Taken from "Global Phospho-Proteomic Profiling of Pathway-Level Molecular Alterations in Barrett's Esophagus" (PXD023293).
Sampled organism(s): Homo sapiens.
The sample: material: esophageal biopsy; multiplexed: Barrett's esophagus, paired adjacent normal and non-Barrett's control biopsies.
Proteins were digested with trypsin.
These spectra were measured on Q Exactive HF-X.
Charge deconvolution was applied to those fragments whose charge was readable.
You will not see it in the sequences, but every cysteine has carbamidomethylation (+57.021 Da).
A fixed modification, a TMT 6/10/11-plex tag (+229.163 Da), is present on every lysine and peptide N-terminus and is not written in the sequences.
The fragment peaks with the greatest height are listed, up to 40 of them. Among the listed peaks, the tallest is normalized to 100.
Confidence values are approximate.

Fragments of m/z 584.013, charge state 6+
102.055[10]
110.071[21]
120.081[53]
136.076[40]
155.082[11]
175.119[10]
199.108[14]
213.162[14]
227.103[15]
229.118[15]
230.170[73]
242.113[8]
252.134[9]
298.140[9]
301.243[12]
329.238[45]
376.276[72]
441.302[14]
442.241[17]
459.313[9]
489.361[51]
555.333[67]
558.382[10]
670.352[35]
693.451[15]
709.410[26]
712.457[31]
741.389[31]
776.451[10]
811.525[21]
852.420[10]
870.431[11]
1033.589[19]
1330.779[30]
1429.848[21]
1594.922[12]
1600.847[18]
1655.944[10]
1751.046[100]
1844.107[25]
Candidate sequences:
- VPEPGYTKVPEPGSIKVPDQGFIK: 90%
Molecular formula: C152[13C]16H268N32[15N]4O43 | Calculated monoisotopic mass: 3498.0309 Da | Explained intensity: 69% | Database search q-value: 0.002 | Taxon: Homo sapiens | Measured neutral mass: 3498.034 Da
Peak annotations: 376.276 = y1; 489.361 = y2; 693.451 = y4; 1033.589 = y7; 1844.107 = y13; 329.238 = b1; 555.333 = b3; 709.410 = b5; 1330.779 = b8; 1429.848 = b9; 1655.944 = b11; 301.243 = a1; 155.082 = PG internal; 199.108 = PE-CO internal; 227.103 = PE internal; 242.113 = PGS internal; 441.302 = TK-H2O internal; 459.313 = TK internal; 558.382 = TKV internal; 712.457 = PGSIK internal; 776.451 = PGYTK internal; 811.525 = PGSIKV internal; 102.055 = imm(E); 120.081 = imm(F); 136.076 = imm(Y); 230.170 = whole tag